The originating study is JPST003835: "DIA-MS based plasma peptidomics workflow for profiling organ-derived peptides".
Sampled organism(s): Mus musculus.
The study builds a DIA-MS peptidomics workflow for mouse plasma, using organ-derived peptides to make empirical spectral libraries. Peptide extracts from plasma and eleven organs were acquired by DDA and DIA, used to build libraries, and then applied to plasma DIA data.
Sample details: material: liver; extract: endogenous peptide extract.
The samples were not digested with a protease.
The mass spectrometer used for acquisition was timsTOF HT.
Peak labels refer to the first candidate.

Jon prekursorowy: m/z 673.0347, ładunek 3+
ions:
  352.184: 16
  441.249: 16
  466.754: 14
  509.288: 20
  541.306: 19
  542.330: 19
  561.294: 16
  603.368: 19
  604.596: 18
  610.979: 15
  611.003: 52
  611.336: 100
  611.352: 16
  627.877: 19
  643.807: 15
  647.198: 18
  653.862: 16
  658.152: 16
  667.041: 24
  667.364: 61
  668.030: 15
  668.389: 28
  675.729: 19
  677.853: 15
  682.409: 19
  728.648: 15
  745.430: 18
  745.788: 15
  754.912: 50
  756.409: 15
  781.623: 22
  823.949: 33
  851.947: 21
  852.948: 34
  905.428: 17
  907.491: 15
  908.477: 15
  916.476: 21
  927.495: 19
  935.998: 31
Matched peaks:
mz,ion
611.336,y(16)^3+ isotope
667.364,parent-NH3^3+
611.003,y(16)^3+
754.912,y(13)^2+
935.998,b(17)^2+
851.947,y(15)^2+
509.288,b(5)
541.306,b(11)^2+
653.862,y(11)^2+
441.249,b(9)^2+
907.491,y(16)-NH3^2+
Match: SVKGHTTGLSLNNERLYK
ID confidence: probable, 90%
Mods: none | Monoisotopic mass: 2016.0752 Da | Share of listed intensity explained: 42% | Cleavages seen: 7 of 17 | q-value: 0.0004 | Protein match: Microsomal triglyceride transfer protein large subunit (Mttp, O08601) | Neutral mass: 2016.082 Da | Residues whose order the peaks leave open: S1-V2, G4-H5, G8-L9, S10-L11, N12-Y17